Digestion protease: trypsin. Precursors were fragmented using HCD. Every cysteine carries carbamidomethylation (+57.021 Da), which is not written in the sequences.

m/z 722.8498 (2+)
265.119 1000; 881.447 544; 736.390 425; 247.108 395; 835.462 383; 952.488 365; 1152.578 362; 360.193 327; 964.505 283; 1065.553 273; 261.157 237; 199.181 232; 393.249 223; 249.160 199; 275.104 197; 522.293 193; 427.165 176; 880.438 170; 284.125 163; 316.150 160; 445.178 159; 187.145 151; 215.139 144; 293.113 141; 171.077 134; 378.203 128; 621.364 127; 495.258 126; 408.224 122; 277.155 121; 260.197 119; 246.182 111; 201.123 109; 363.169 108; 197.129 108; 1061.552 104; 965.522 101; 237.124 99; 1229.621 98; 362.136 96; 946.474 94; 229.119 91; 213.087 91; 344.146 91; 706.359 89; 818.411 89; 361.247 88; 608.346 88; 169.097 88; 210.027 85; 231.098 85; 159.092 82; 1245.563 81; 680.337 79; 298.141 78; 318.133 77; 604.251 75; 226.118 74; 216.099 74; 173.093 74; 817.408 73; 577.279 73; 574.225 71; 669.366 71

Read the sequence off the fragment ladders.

The precursor at m/z 722.8498 with charge 2+ has a neutral mass of 1443.685 Da.

The y-ion series, read from the C-terminus, with a start of 19.018 (water plus a proton):
y2 246.182: +227.164 = a gap that could be K + V
y3 393.249: +147.067 = F
y4 522.293: +129.044 = E
y5 621.364: +99.071 = V
y6 736.390: +115.026 = D
y7 835.462: +99.072 = V
y8 964.505: +129.043 = E
y9 1065.553: +101.048 = T
y10 1152.578: +87.025 = S
Intact peptide (MH+) less the final y ion: 292.11 = a gap that could be E + Y

So far the sequence reads [gap 292.11]STEVDVEF[gap 227.164], with masses in place of the unread parts.

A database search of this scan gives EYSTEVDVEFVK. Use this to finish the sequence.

292.11 = EY (calculated 292.106)
227.164 = VK (calculated 227.163)
Calculated mass 1443.677 Da; observed 1443.685 Da.

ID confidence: confident, 99%
Assignments:
246.182  y_2
265.119  a_2
275.104  b_2-H2O
293.113  b_2
318.133  internal-STE
344.146  internal-EVD
362.136  b_3-H2O
393.249  y_3
522.293  y_4
621.364  y_5
736.390  y_6
835.462  y_7
946.474  y_8-H2O
964.505  y_8
1065.553  y_9
1152.578  y_10